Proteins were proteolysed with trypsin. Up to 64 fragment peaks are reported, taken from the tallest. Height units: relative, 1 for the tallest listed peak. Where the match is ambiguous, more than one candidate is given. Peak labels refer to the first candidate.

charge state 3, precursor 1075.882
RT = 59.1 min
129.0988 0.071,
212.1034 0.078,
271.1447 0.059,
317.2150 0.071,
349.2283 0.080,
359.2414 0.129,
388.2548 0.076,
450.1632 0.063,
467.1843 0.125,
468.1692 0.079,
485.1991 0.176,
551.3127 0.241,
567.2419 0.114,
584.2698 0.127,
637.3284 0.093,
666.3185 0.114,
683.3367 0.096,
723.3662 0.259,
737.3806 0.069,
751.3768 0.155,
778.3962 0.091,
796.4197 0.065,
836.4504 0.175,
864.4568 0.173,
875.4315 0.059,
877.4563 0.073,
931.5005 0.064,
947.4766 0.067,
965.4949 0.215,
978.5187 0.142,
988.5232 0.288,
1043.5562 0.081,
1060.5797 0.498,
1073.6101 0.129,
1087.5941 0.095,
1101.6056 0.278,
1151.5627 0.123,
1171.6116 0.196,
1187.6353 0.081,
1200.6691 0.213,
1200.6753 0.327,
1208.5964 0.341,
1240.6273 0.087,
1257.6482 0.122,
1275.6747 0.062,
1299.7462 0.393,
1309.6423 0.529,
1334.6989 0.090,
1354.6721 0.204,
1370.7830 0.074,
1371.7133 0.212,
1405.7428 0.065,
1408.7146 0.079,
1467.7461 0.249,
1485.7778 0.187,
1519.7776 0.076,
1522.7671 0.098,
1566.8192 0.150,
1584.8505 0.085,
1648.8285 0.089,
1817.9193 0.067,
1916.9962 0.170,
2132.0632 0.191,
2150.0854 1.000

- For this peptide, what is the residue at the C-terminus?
  K = lysine.

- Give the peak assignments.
  317.2150 (y3) | 388.2548 (y4) | 551.3127 (y5) | 723.3662 (y7) | 836.4504 (y8) | 931.5005 (b10) | 947.4766 (y9-H2O) | 965.4949 (y9) | 988.5232 (b11) | 1073.6101 (a12) | 1101.6056 (b12) | 1151.5627 (y10) | 1200.6753 (b13) | 1208.5964 (y11) | 1299.7462 (b14) | 1309.6423 (y12) | 1370.7830 (b15) | 1408.7146 (y13) | 1522.7671 (y14) | 1817.9193 (b19) | 1916.9962 (b20)

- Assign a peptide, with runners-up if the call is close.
  LPLVGGHEGAGIVVAM(+15.99)GENVTGWEIGDYAGIK, probability 0.99

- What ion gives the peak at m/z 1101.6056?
  Identity of m/z 1101.6056: b12 - the first 12 residues (LPLVGGHEGAGI), charge 1+.